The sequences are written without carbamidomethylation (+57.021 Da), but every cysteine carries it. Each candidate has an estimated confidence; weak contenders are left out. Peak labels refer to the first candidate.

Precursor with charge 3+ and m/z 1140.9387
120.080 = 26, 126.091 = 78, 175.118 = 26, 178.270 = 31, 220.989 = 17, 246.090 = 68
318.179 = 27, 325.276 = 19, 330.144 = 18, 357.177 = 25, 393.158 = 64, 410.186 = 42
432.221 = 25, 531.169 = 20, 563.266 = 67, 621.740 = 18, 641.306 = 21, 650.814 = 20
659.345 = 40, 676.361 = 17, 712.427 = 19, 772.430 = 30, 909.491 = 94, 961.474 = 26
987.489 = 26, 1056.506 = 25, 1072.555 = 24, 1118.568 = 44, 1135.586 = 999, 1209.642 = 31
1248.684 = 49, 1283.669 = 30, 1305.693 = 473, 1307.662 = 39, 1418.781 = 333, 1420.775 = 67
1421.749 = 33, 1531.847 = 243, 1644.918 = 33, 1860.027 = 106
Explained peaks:
- y(1) +R, 175.118
- y(5), 659.345
- y(6) +L, 772.430
- y(7) +H, 909.491
- y(9) +PE, 1135.586
- y(10) +I, 1248.684
- y(11) +G, 1305.693
- y(12) +I, 1418.781
- y(13) +I, 1531.847
- y(14) +L, 1644.918
- y(16) +NT, 1860.027
- b(2) +MN, 246.090
- b(3) +F, 393.158
- b(4) +K(+42.01), 563.266
- b(5) +L, 676.361
- b(9), 1118.568
- y(25)-H2O^2, 1420.775
- b(8)-H2O, 987.489
- int(FK(+42.01)), 318.179
- int(NEI), 357.177
- int(NFK(+42.01)), 432.221
- imm(F), 120.080
- imm(K(ac)-NH3), 126.091
Sequence: MNFK(+42.01)LNNTLSNEINTLIIGIPEHLNQLER 0.75; (+42.01)-MNFKLNNTLSNEINTLIIGIPEHLNQLER 0.20
Neutral mass: 3419.794 Da

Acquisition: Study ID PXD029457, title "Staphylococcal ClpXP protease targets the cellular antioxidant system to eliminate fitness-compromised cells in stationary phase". Sample species: Staphylococcus aureus. Protein digestion was performed with trypsin. Recorded on Orbitrap Fusion Lumos.